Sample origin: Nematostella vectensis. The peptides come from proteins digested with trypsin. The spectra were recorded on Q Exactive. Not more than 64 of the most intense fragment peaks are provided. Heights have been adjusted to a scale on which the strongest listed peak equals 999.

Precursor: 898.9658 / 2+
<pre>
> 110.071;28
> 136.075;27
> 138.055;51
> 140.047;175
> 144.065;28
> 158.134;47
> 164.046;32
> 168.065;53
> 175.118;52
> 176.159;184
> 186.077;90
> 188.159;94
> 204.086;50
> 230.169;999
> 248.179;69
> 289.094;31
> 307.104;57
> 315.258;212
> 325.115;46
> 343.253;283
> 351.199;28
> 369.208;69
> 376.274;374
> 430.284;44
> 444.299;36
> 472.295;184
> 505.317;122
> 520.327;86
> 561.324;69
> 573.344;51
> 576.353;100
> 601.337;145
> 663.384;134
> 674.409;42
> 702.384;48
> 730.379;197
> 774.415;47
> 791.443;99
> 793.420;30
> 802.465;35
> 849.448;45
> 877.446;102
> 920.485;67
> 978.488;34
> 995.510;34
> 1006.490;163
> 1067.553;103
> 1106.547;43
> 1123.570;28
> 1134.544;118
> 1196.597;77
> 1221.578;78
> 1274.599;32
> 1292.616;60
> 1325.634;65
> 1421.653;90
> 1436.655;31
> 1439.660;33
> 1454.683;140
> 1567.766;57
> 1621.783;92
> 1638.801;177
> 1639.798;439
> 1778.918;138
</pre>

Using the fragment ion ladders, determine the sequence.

A neutral mass of 1795.917 Da follows from the precursor at m/z 898.9658 with charge 2+.

y ions: C-terminus first, starting mass water plus a proton (19.018):
y1 376.274: +357.256 = K(+229.16)
y2 505.317: +129.043 = E
y3 576.353: +71.036 = A
y4 663.384: +87.031 = S
y5 791.443: +128.059 = Q
y6 920.485: +129.042 = E
y7 1067.553: +147.068 = F
y8 1196.597: +129.044 = E
y9 1325.634: +129.037 = E
y10 1454.683: +129.049 = E
From: last y ion; to: whole peptide (MH+); difference: 342.24 = L/I with the terminal +229.16

b fragments, read from the N-terminus, starting with one proton (1.007):
b1 343.253: +342.246 = L/I with the terminal +229.16
b2 472.295: +129.042 = E
b3 601.337: +129.042 = E
b4 730.379: +129.042 = E
b5 877.446: +147.067 = F
b6 1006.490: +129.044 = E
b7 1134.544: +128.054 = Q
b8 1221.578: +87.034 = S
b9 1292.616: +71.038 = A
b10 1421.653: +129.037 = E
How far from the last b ion to MH+ minus water? 357.26 = K(+229.16)

We match the spectrum to (tmt)-IEEEFEQSAEK(tmt), calculated mass 1795.925 Da. These steps cannot tell L from I.

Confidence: 99%
Peak labels: 230.169: tag ion, 315.258: a1, 343.253: b1, 376.274: y1, 444.299: a2, 472.295: b2, 505.317: y2, 573.344: a3, 576.353: y3, 601.337: b3, 663.384: y4, 702.384: a4, 730.379: b4, 774.415: y5-NH3, 791.443: y5, 849.448: a5, 877.446: b5, 920.485: y6, 978.488: a6, 1006.490: b6, 1067.553: y7, 1106.547: a7, 1134.544: b7, 1196.597: y8, 1221.578: b8, 1274.599: b9-H2O, 1292.616: b9, 1325.634: y9, 1421.653: b10, 1436.655: y10-H2O, 1454.683: y10